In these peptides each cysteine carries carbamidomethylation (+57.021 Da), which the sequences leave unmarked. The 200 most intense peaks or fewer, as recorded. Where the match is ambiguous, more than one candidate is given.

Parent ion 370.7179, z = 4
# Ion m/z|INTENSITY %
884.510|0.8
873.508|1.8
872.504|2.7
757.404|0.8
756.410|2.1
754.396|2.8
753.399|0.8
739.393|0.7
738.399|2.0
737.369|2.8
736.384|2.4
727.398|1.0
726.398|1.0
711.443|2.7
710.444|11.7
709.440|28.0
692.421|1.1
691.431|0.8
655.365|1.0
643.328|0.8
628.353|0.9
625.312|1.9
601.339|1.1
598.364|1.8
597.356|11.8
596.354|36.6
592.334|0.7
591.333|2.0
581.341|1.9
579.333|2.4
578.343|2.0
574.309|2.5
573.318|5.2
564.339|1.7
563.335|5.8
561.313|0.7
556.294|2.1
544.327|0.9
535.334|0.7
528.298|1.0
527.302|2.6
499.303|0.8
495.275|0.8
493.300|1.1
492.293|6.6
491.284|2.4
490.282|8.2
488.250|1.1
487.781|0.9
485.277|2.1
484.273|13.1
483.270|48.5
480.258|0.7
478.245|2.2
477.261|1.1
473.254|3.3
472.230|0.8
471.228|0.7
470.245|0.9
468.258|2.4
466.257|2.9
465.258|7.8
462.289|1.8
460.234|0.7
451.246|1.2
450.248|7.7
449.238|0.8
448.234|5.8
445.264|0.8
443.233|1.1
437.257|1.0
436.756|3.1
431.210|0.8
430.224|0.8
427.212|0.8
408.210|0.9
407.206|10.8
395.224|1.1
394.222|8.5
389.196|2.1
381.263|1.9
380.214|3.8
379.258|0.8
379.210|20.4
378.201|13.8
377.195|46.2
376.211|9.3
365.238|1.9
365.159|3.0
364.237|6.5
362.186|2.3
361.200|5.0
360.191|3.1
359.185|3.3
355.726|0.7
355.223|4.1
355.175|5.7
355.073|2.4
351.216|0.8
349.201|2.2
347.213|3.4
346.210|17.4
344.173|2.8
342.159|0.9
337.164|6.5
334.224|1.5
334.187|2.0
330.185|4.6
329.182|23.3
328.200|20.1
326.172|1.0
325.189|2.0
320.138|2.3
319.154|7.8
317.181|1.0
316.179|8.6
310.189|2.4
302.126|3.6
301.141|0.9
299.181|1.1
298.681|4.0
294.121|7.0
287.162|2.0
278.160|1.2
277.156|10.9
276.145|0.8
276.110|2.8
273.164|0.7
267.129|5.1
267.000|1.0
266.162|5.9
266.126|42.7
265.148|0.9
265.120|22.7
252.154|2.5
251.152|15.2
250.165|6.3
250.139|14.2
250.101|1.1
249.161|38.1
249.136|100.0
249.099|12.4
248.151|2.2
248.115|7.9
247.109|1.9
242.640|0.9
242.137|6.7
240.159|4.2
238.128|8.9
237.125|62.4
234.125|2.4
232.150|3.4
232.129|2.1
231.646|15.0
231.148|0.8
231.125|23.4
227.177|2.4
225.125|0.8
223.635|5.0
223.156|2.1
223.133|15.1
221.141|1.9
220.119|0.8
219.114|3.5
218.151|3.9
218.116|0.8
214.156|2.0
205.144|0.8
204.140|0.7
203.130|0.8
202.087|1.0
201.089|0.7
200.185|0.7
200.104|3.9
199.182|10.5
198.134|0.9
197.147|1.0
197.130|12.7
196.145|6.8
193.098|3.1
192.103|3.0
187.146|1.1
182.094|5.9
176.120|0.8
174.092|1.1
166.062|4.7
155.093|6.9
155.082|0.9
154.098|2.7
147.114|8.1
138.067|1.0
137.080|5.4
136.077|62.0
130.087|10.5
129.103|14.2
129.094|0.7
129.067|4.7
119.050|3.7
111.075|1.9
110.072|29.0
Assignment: KHQITYLIHQAK 99%
PTMs: none
Molecular formula: C68H110N20O17
Calculated monoisotopic mass: 1478.8358 Da
Share of listed intensity explained: 73%
Backbone bonds with an ion: 10 of 11
From protein: Proline-rich protein PRCC (PRCC, Q92733)
Residues: 454-465
Measured neutral mass: 1478.842 Da
Order not shown by the fragments: K1-H2
What each peak is: 249.136 = b2-NH3, 237.125 = internal TY-CO, 136.077 = immonium Y, 483.270 = y4, 377.195 = b3-NH3, 266.126 = internal HQ, 249.161 = internal YL-CO, 596.354 = y5, 110.072 = immonium H, 709.440 = y6, 329.182 = y3-NH3, 265.120 = internal TY, 379.210 = internal HQI, 328.200 = y3-H2O, 346.210 = y3, 251.152 = internal IH, 250.139 = b2-NH3+i, 129.103 = y1-H2O, 378.201 = b3-NH3+i, 484.273 = y4+i, 597.356 = y5+i, 710.444 = y6+i, 277.156 = internal YL, 130.087 = y1-NH3, 199.182 = internal LI-CO, 376.211 = b3-H2O, 238.128 = internal TY-CO+i, 394.222 = b3, 490.282 = b4-NH3, 147.114 = y1, 465.258 = y4-H2O, 450.248 = internal IHQA, 242.137 = y4^2, 492.293 = internal LIHQ, 337.164 = internal HQA, 364.237 = internal LIH, 250.165 = internal YL-CO+i, 266.162 = b2, 137.080 = immonium Y+i, 267.129 = internal HQ+i, 330.185 = y3-NH3+i, 355.223 = y6^2, 298.681 = y5^2, 200.104 = internal QA, 218.151 = y2, 380.214 = internal HQI+i, 347.213 = y3+i, 436.756 = y7^2, 466.257 = y4-H2O+i, 754.396 = b6-NH3, 711.443 = y6+2i, 872.504 = y7, 527.302 = internal YLIH, 252.154 = internal IH+i, 579.333 = y5-NH3, 491.284 = b4-NH3+i, 227.177 = internal LI, 248.151 = b2-H2O, 223.156 = internal IH-CO, 485.277 = y4+2i, 591.333 = b5-NH3, 325.189 = y8^3, 247.109 = internal TY-H2O, 111.075 = immonium H+i, 365.238 = internal LIH+i, 598.364 = y5+2i, 873.508 = y7+i, 278.160 = internal YL+i, 299.181 = y5^2+i, 395.224 = b3+i, 493.300 = internal LIHQ+i, 437.257 = y7^2+i, 242.640 = y4^2+i, 499.303 = b8^2, 884.510 = b7, 355.726 = y6^2+i, 592.334 = b5-NH3+i, 480.258 = internal HQIT, 200.185 = internal LI-CO+i

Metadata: This one is from Homo sapiens. Digest: trypsin. The fragmentation method was HCD.